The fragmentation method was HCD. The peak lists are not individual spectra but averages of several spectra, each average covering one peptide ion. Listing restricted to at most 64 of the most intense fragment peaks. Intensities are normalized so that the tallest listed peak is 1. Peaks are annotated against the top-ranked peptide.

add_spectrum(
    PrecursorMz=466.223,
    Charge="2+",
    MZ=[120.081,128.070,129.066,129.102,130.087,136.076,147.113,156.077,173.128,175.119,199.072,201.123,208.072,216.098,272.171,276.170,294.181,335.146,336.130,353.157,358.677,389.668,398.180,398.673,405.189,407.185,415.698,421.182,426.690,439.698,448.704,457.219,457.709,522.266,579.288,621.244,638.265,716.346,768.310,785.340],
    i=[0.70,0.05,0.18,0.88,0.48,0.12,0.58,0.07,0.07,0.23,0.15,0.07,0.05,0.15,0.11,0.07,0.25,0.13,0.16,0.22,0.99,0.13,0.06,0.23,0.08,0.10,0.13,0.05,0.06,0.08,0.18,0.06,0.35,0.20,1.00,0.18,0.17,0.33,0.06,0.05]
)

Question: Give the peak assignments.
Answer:
y6 579.288
y7^2 358.677
y1-H2O 129.102
imm. F 120.081
y1 147.113
y1-NH3 130.087
p-NH3^2 457.709
y7 716.346
y2 294.181
b3 353.157
y5 522.266
b7-NH3 621.244
b7 638.265
b3-NH3 336.130
b2-NH3 199.072
b2 216.098
b3-H2O 335.146
y8^2 415.698
y8-NH3^2 407.185
y2-H2O 276.170
b8-NH3 768.310
p-H2O^2 457.219
b8 785.340

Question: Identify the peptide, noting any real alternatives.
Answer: TNHGGGNFK (high, 99%)

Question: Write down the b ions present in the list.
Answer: b2, b3, b7 and b8.

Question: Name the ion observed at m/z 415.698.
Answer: The peak at m/z 415.698 is the ion y8^2, which here means the last 8 residues (NHGGGNFK), charge 2+.

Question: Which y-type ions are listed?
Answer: y1, y2, y5, y6, y7 and y8.

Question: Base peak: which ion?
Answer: The peak at m/z 579.288 is y6: the last 6 residues (GGGNFK), charge 1+.